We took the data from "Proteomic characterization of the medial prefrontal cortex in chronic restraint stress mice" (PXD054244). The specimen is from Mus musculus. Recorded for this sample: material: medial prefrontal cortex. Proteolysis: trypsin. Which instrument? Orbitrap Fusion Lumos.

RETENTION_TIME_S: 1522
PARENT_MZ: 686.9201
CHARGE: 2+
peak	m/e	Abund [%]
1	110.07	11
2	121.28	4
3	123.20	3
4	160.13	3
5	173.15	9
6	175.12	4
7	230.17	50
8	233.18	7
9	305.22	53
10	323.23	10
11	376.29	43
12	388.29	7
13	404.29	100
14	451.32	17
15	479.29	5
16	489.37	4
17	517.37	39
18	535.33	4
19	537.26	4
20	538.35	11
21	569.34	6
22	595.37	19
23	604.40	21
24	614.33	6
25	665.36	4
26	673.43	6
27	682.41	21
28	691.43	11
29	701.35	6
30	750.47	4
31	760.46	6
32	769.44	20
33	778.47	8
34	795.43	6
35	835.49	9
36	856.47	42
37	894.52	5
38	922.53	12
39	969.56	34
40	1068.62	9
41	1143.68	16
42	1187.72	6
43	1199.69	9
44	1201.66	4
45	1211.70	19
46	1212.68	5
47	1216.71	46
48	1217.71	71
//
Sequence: [+304.2071]-VISSSGSK[+304.2071] (confidence 99%)
Monoisotopic mass: 1371.8219 Da; Backbone bonds with an ion: 7 of 7; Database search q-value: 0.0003; From protein: Microtubule-actin cross-linking factor 1, isoforms 6/7 (Macf1, Q69ZZ9); Location: 3178-3185; Observed mass: 1371.826 Da; Order not fixed by the main ion series: none
Assigned peaks: 404.29 b1, 305.22 cleaved tag, 376.29 a1, 856.47 y6, 517.37 b2, 969.56 y7, 682.41 y4, 604.40 b3, 769.44 y5, 595.37 y3, 451.32 y1, 922.53 b7, 538.35 y2, 691.43 b4, 835.49 b6, 778.47 b5, 760.46 b5-H2O, 673.43 b4-H2O, 894.52 a7, 489.37 a2, 750.47 a5